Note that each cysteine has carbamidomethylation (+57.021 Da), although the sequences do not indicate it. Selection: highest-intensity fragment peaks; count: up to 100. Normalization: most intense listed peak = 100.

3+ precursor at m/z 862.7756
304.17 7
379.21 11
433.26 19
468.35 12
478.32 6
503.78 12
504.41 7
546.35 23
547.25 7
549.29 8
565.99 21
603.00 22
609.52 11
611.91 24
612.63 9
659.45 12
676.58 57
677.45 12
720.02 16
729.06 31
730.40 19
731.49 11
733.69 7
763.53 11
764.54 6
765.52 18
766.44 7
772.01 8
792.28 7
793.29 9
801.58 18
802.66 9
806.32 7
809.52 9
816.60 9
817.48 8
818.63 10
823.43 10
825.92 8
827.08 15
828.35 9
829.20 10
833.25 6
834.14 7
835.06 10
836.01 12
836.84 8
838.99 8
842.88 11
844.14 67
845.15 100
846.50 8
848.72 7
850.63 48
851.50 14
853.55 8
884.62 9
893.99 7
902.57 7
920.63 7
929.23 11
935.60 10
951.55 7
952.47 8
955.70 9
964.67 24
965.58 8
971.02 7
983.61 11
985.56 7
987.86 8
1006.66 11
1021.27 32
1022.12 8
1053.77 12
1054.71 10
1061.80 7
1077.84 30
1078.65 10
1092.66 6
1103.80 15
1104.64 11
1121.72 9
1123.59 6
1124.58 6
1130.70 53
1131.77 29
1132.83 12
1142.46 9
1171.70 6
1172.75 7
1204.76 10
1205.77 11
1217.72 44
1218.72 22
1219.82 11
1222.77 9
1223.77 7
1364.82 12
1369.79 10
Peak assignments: 304.17: y2; 433.26: y3; 546.35: y4; 547.25: y4 13C; 565.99: y10 2+; 603.00: b13-H2O 2+; 609.52: y11 2+; 611.91: b13 2+; 659.45: y5; 676.58: b14-H2O 2+; 720.02: b15-H2O 2+; 729.06: b15 2+; 730.40: y6; 731.49: y6 13C; 733.69: y13 2+; 765.52: b8; 766.44: b8 13C; 801.58: y7; 802.66: y7 13C; 828.35: b17 2+; 846.50: b9-H2O; 884.62: b18-H2O 2+; 902.57: y17-H2O 2+; 929.23: b19 2+; 935.60: b10; 955.70: b20-H2O 2+; 964.67: b20 2+; 1006.66: b11; 1021.27: b21 2+; 1077.84: b22 2+; 1092.66: y21-H2O 2+; 1121.72: b12; 1130.70: y10; 1131.77: y10 13C; 1142.46: b23 2+; 1204.76: b13-H2O; 1217.72: y11; 1218.72: y11 13C; 1222.77: b13; 1223.77: b13 13C; 1364.82: y12; 1369.79: b14
Rank 1: TPADAPLVVAADTFSPTMAALLEER (prob. 0.98)
Modifications: none | Monoisotopic mass: 2585.3047 Da | Mass error: +0.1 ppm | Explained intensity: 50% | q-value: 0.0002 | Protein match: Clathrin adaptor alpha/beta/gamma-adaptin appendage Ig-like subdomain domain-containing protein (CHLRE_12g488850v5, A0A2K3D282) | Position in protein: 176-200 | Taxon: Chlamydomonas reinhardtii | Neutral mass: 2585.305 Da

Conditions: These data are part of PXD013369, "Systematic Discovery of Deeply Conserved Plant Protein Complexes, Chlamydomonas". The sample was sourced from Chlamydomonas reinhardtii. The sample: run type: fraction series; strain: UTEX 2337 (cell wall-less); material: whole cells; extract: nuclear extract (CelLytic PN kit); method: size exclusion fractionation (BioSep-SEC-s4000), Orbitrap Fusion; fraction: 27. The digestion used trypsin. Fragment m/z values are accurate only to about 0.5.